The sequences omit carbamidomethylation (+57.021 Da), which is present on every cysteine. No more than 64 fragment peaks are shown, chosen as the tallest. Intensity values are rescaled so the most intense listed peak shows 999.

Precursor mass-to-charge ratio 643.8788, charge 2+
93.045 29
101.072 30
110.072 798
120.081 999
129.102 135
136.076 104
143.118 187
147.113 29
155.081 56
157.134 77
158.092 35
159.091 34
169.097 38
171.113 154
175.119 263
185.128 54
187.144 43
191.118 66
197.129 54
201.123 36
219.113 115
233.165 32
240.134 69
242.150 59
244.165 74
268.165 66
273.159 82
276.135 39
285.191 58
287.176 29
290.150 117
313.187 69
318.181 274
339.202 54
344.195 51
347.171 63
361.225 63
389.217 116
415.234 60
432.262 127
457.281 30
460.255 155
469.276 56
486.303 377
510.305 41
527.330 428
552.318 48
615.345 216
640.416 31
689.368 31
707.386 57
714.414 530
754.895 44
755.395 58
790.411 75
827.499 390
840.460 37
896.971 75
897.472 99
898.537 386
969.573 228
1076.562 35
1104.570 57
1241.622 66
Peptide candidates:
- GLFAAIVEPTIR (confidence 99%)
Formula: C60H99N15O16; Theoretical neutral mass: 1285.7394 Da; Precursor error: +2.8 ppm; Share of listed intensity explained: 59%; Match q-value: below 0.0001; Protein: Outer membrane protein beta-barrel domain-containing protein (MXAN_3146, Q1D7M4); Protein positions: 71-82; Measured neutral mass: 1285.743 Da; Order not shown by the fragments: G1-L2, P9-I11
What each peak is:
120.081,imm. F
714.414,y6
827.499,y7
898.537,y8
486.303,y4
318.181,b3
175.119,y1
969.573,y9
615.345,y5
143.118,a2
460.255,b5
171.113,b2
432.262,a5
290.150,FAA internal
389.217,b4
219.113,FA internal
157.134,AI-CO internal
191.118,FA-CO internal
361.225,a4
469.276,y4-NH3
185.128,AI internal
158.092,y1-NH3

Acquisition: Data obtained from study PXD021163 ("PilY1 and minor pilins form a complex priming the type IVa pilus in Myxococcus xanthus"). The sample was sourced from Myxococcus xanthus DK 1622. Sample details: strain: DK1622 derivative. Proteolysis was carried out with trypsin. Acquisition instrument: Q Exactive.